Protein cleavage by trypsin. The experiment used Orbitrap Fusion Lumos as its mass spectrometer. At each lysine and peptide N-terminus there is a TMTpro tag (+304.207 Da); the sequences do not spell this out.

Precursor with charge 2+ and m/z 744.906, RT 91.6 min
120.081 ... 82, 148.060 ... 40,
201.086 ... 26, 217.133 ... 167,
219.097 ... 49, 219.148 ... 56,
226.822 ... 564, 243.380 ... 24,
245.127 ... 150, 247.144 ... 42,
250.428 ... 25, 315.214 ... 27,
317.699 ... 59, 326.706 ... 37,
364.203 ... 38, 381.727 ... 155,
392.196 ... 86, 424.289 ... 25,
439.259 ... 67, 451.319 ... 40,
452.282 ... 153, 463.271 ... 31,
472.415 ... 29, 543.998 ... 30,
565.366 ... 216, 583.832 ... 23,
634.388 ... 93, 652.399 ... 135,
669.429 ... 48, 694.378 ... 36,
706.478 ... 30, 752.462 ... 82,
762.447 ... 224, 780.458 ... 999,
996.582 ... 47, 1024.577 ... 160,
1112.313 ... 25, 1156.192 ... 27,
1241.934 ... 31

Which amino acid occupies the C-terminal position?
Glutamate, i.e. E.

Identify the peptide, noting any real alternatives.
1. FLSQPFFVAE [99%]

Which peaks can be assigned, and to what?
b4: 780.46
b4-H2O: 762.45
b2: 565.37
internal PF-CO: 217.13
b6: 1024.58
b1: 452.28
internal PF: 245.13
b3: 652.40
b3-H2O: 634.39
internal PFF: 392.20
a4: 752.46
immonium F: 120.08
internal FV-CO: 219.15
y2: 219.10
a6: 996.58
internal FV: 247.14
y1: 148.06
y2-H2O: 201.09
a1: 424.29

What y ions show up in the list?
y1 and y2.

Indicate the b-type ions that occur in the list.
b1, b2, b3, b4 and b6.